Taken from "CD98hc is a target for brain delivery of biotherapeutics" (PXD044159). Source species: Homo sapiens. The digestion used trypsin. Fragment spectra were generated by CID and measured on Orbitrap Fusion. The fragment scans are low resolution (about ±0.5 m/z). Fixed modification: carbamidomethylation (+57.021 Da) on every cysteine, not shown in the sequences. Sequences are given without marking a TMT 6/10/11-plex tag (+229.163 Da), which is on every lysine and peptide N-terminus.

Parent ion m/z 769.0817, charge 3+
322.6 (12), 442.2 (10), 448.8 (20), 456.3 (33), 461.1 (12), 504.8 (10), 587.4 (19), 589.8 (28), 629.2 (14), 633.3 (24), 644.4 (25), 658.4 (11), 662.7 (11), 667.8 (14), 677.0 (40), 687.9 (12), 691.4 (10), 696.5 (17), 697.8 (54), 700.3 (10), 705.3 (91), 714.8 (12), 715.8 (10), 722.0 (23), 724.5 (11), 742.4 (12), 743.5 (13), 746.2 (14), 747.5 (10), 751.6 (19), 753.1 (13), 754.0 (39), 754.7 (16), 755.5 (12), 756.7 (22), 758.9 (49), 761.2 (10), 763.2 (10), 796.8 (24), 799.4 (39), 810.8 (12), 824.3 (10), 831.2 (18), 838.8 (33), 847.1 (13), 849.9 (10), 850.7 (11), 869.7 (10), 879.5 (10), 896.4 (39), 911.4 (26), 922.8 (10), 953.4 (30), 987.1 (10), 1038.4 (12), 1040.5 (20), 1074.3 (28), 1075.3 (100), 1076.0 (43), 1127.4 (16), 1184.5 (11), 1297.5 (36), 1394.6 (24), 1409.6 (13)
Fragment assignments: 705.3 b11 2+; 697.8 y16 2+; 677.0 b10 2+; 799.4 y9; 896.4 y10; 754.0 b12 2+; 1297.5 y15; 838.8 b14 2+; 456.3 b5 2+; 953.4 y11; 589.8 b8 2+; 911.4 b5; 644.4 b2; 633.3 b9 2+; 1394.6 y16; 1040.5 y12; 448.8 y10 2+; 587.4 b1; 831.2 y19 2+; 696.5 b11-H2O 2+; 1127.4 y13; 667.8 b10-H2O 2+; 629.2 y7; 1409.6 b11; 322.6 b2 2+; 461.1 y5; 1184.5 y14; 763.2 p-H2O 3+; 987.1 b18 2+; 504.8 b6 2+
Sequences that fit:
* KGPP(ox)GPP(ox)GSSGPP(ox)GPAGATGR | 70%
* another sequence or form | 30%